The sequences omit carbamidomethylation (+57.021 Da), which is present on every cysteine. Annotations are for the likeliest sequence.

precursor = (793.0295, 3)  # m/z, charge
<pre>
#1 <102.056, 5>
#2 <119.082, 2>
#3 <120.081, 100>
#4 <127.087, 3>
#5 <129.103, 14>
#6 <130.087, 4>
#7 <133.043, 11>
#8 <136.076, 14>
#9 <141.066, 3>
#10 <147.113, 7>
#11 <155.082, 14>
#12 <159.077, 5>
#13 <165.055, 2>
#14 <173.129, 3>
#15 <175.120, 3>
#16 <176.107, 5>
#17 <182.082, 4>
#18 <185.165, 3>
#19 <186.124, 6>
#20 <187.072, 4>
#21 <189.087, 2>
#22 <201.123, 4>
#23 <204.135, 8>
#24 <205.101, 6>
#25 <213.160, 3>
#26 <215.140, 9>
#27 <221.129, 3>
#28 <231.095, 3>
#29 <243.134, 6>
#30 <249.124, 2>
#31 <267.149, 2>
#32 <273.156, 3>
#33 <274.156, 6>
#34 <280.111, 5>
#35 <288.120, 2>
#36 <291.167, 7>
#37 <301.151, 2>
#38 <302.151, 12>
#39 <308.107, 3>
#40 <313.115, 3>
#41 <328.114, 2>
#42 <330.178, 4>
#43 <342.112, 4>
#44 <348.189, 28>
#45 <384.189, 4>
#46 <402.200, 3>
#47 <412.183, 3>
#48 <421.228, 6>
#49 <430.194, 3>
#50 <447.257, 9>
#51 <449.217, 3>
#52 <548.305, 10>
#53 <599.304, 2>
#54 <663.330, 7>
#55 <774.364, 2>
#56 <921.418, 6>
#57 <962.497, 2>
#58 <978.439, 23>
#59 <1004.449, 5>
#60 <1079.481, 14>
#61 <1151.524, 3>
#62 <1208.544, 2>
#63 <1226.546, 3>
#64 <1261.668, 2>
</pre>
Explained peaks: {"147.113": "y1+", "204.135": "y2+", "291.167": "y3+", "348.189": "y4+", "447.257": "y5+", "548.305": "y6+", "663.330": "y7+", "921.418": "y9+", "978.439": "y10+", "1079.481": "y11+", "1226.546": "y12+", "243.134": "b2+", "1004.449": "b10+", "1151.524": "b11+", "129.103": "y1-H2O+", "130.087": "y1-NH3+", "186.124": "y2-H2O+", "273.156": "y3-H2O+", "330.178": "y4-H2O+", "774.364": "y8-H2O+", "1208.544": "y12-H2O+", "215.140": "a2+", "127.087": "int PG-CO", "141.066": "int TG-H2O", "155.082": "int PG", "159.077": "int TG", "173.129": "int TV-CO", "187.072": "int EG", "201.123": "int TV", "221.129": "int FT-CO", "249.124": "int FT", "280.111": "int CF-CO", "288.120": "int TGE", "301.151": "int GSGV", "302.151": "int FPG", "308.107": "int CF", "449.217": "int FPGF", "102.056": "Imm-E", "120.081": "Imm-F", "133.043": "Imm-C(cam)"}
Hits:
1. IEGSGVCFPGFFTGEEDTVGSGK (0.99)
Modifications: only the fixed ones
Explained intensity: 80%
Backbone bonds with an ion: 13 of 22
Source protein: Glycine reductase complex component B alpha and beta (HMPREF9195_00487, A0AA87TFS1)
Protein positions: 72-94
Measured neutral mass: 2376.067 Da
Order taken from the database: I1-E2, G3-G10

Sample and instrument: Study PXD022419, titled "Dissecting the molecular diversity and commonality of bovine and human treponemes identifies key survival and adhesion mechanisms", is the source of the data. The sample: material: cell pellet. Proteins were subjected to digestion with trypsin. Mass spectrometer: Q Exactive.